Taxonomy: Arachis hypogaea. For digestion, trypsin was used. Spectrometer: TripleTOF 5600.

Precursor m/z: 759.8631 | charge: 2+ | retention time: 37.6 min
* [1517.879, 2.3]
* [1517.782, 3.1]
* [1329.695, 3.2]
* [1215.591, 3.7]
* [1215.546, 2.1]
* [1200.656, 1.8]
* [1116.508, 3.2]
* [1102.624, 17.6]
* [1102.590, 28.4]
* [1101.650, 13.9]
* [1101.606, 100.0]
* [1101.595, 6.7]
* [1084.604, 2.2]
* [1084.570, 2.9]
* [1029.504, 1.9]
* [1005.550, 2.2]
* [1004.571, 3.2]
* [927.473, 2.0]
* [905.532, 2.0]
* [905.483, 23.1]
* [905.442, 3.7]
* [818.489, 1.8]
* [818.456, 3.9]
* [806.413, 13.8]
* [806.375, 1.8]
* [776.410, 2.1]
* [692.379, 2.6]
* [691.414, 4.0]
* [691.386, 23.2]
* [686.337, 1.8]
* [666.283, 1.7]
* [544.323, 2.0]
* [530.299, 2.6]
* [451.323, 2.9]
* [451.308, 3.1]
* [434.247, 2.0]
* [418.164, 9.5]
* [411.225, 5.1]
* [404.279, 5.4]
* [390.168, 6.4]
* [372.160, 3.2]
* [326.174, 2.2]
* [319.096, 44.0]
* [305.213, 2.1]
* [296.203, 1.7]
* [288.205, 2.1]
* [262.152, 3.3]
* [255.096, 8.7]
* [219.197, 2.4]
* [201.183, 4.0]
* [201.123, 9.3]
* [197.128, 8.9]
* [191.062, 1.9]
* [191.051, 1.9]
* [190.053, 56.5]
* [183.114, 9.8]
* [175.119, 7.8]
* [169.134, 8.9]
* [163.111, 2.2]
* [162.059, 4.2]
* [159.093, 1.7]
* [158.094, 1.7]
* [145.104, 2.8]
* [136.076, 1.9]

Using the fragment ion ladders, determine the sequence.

Neutral mass 1517.712 Da (precursor m/z 759.8631, 2+).

y-ion series, C-terminus onward, starting at 19.018 (water plus a proton):
y1 175.119: +156.101 = R
y2 288.205: +113.086 = L/I
y4 544.323: +256.118 = a gap consistent with Q + Q
y5 691.386: +147.063 = F
y6 806.413: +115.027 = D
y7 905.483: +99.070 = V
y8 1004.571: +99.088 = V
y9 1101.606: +97.035 = P
y10 1200.656: +99.050 = V
y11 1329.695: +129.039 = E
From the final y ion to the whole peptide (MH+): 189.02 = M(+15.99) with the terminal +42.01

b ladder, read from the N-terminal end, beginning with a proton (1.007):
b1 190.053: +189.046 = M(+15.99) with the terminal +42.01
b2 319.096: +129.043 = E
b3 418.164: +99.068 = V

From these steps alone: [+42.0106]-M[+15.9949]EVPVVDF[gap 256.118]LR. Leu and Ile weigh the same, so both are written L.

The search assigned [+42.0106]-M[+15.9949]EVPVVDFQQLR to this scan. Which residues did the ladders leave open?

256.118 = QQ (calculated 256.117)
Whole peptide: calculated 1517.755 Da, measured 1517.712.

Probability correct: 0.99
Explained peaks: {"158.094": "y1-NH3", "162.059": "a1", "169.134": "internal VP-CO", "175.119": "y1", "190.053": "b1", "197.128": "internal VP", "255.096": "b2-CH4SO", "288.205": "y2", "319.096": "b2", "326.174": "internal EVP", "390.168": "a3", "411.225": "internal PVVD", "418.164": "b3", "544.323": "y4", "691.386": "y5", "692.379": "y5 M+1", "806.413": "y6", "905.483": "y7", "1004.571": "y8", "1084.570": "y9-NH3", "1101.606": "y9", "1102.624": "y9 M+1", "1200.656": "y10", "1329.695": "y11"}